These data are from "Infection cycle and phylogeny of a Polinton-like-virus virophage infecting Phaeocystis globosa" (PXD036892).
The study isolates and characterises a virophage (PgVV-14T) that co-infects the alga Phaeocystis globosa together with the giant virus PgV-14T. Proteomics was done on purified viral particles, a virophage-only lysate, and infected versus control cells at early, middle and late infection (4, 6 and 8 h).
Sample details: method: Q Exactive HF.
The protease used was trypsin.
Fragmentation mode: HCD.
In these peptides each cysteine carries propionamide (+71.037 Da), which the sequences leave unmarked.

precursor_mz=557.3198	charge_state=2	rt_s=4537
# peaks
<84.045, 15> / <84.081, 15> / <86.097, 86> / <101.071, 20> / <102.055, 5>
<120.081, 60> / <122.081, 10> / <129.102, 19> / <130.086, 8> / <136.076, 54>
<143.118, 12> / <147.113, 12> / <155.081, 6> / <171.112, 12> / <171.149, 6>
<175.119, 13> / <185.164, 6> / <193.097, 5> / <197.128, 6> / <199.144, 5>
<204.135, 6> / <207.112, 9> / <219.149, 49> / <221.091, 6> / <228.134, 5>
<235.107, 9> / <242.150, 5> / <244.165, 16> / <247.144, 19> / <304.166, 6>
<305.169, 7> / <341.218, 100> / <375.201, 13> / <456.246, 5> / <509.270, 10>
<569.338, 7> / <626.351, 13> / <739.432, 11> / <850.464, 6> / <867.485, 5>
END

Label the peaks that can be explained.
- y3, 341.218
- imm. L/I, 86.097
- imm. F, 120.081
- a2, 219.149
- imm. Q, 101.071
- y1-H2O, 129.102
- b2, 247.144
- y2, 244.165
- imm. K-NH3, 84.081
- imm. Q-NH3, 84.045
- b3, 375.201
- y6, 626.351
- internal LG-CO, 143.118
- internal LG, 171.112
- y1, 147.113
- y7, 739.432
- y1-NH3, 130.086
- y6-NH3(2+), 305.169
- y8-NH3, 850.464
- internal VQ, 228.134
- y8, 867.485
- internal QL, 242.150
- y4, 456.246

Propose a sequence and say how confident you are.
FVQLGIDPPK
Estimated probability: 0.99
Next best: none